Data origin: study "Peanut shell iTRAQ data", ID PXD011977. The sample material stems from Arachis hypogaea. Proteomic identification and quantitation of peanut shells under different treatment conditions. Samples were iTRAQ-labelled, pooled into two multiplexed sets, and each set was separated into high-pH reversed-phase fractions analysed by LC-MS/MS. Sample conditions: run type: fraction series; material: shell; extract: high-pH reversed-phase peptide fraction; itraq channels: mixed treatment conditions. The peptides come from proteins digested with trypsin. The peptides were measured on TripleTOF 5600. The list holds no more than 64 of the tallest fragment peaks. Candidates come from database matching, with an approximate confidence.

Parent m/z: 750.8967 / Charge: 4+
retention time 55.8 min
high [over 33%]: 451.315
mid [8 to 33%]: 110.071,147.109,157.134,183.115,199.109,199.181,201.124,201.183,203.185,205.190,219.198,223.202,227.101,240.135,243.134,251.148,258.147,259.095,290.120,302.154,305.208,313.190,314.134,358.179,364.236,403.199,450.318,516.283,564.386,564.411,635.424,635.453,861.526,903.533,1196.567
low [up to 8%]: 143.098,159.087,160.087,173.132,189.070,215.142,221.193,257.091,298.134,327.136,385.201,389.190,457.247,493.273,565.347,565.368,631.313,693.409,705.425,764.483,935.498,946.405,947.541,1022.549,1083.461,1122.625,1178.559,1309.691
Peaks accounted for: 451.315 (y1), 240.135 (b3-H2O), 258.147 (b3), 290.120 (internal TGM), 110.071 (imm(H)), 564.411 (y2), 183.115 (b2-H2O), 201.124 (b2), 314.134 (internal ESP), 364.236 (internal LHL), 861.526 (y5), 302.154 (internal GML), 389.190 (b4), 764.483 (y4)
Best match: VTGMLLEMDQTEVLHLLESPEALK[iTRAQ8plex]
Est. probability: 90%
Calculated monoisotopic mass: 2999.5866 Da | Share of listed intensity explained: 35% | Cleavages seen: 7 of 23 | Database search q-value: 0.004 | Observed mass: 2999.558 Da